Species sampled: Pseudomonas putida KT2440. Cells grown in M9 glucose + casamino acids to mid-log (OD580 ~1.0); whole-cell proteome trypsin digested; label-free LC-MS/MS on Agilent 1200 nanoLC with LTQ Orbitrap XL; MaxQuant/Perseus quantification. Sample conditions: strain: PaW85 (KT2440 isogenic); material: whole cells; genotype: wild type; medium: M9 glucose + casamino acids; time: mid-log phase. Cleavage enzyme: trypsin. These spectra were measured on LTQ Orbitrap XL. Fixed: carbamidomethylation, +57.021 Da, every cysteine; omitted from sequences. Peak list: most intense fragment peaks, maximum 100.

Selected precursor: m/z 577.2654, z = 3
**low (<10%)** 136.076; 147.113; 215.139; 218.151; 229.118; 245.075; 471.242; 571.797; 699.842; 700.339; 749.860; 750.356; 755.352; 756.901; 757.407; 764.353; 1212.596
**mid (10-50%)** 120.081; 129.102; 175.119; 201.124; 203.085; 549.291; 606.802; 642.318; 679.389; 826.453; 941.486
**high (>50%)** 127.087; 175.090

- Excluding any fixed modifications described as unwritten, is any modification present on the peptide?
  Yes. To report: deamidation on N6.

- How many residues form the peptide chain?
  Peptide length = 15 residues.

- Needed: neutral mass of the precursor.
  Mass (neutral) 1728.774 Da, computed as (m/z − 1.00728) × 3.

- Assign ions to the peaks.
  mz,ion
175.12,y1 +R
679.39,y5
826.45,y6 +F
941.49,y7 +D
471.24,y7^2
549.29,y9^2 +GV
1212.60,y10 +N(deam)
606.80,y10^2
642.32,y11^2 +A
699.84,y12^2 +D
764.35,y13^2 +E
203.09,b2 +AM
755.35,y13-H2O^2
175.09,a2
245.08,int(ED)
120.08,imm(F)

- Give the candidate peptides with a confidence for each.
  AMEDAN(deam)GVDFTQFKR
Estimated confidence: very strong

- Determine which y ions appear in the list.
  y1, y5, y6, y7, y9, y10, y11, y12 and y13.

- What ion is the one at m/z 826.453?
  That peak, m/z 826.453, is y6: the last 6 residues (FTQFKR), charge 1+.